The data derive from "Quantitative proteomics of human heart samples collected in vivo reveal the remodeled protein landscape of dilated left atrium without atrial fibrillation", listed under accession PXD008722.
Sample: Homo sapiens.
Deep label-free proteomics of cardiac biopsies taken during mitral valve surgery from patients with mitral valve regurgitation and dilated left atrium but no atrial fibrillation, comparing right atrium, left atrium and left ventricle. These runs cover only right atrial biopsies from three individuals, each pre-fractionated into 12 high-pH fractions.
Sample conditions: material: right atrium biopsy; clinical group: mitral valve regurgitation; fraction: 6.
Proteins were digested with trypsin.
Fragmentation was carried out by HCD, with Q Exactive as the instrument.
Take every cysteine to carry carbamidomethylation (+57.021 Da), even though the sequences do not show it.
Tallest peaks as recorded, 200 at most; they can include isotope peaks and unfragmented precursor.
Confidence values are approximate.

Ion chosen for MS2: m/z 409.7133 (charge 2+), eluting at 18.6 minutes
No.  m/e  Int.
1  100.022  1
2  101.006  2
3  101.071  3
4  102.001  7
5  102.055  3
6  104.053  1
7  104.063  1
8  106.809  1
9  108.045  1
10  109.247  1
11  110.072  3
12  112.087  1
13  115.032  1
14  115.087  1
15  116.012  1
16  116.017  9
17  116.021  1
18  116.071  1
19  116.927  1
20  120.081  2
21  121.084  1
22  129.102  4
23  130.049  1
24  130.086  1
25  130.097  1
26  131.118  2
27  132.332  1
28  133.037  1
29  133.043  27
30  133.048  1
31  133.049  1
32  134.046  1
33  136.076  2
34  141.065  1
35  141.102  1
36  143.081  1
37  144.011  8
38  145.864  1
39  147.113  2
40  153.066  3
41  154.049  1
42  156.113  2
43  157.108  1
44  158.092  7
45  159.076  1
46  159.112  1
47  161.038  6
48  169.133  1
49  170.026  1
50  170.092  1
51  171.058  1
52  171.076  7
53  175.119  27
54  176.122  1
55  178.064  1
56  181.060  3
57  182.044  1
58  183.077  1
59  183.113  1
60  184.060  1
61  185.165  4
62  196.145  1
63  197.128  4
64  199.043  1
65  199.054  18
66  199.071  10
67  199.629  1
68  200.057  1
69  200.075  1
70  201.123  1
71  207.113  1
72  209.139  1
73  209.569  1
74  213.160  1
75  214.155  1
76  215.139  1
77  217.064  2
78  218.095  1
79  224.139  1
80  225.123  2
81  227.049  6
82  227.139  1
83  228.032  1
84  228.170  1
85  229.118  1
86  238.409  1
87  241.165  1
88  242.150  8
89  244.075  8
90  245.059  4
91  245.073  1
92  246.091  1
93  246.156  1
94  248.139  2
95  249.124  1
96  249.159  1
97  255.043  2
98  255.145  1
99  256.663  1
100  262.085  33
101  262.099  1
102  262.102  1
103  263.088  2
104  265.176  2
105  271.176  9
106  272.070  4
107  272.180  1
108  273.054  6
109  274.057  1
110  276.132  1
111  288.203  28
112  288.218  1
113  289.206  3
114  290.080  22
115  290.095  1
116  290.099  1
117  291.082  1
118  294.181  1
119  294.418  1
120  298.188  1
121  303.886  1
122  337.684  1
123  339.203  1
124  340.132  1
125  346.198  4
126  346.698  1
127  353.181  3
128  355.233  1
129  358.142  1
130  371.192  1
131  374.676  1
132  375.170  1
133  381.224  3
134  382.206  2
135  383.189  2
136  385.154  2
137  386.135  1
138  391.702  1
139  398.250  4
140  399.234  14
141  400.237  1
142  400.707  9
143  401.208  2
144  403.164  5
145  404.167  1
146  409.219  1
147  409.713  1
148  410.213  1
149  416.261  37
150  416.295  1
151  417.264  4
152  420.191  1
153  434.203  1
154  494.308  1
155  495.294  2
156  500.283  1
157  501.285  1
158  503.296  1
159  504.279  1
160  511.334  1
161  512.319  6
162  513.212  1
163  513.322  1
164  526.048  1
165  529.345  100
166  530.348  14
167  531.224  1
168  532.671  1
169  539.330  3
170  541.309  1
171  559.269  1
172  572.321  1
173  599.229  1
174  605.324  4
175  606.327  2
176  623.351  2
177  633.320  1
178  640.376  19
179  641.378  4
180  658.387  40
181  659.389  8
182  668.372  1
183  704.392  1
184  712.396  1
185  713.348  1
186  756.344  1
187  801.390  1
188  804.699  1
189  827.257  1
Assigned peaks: [(101.071, "imm(Q)"), (102.055, "a1"), (104.053, "imm(M)"), (112.087, "imm(R-17)"), (157.108, "y1-18"), (158.092, "y1-17"), (175.119, "y1"), (176.122, "y1 iso1"), (271.176, "y2-17"), (272.180, "y2-17 iso1"), (288.203, "y2"), (289.206, "y2 iso1"), (375.170, "a4"), (385.154, "b4-18"), (398.250, "y3-18"), (399.234, "y3-17"), (400.237, "y3-17 iso1"), (400.707, "prec-18(2+)"), (401.208, "prec-18(2+) iso1"), (403.164, "b4"), (404.167, "b4 iso1"), (409.713, "prec(2+)"), (410.213, "prec(2+) iso1"), (416.261, "y3"), (417.264, "y3 iso1"), (513.212, "b5-18"), (531.224, "b5"), (541.309, "y5-17")]
Proposed peptide: EMAAQLR
Reliability: tentative, 60%
Measured neutral mass: 817.412 Da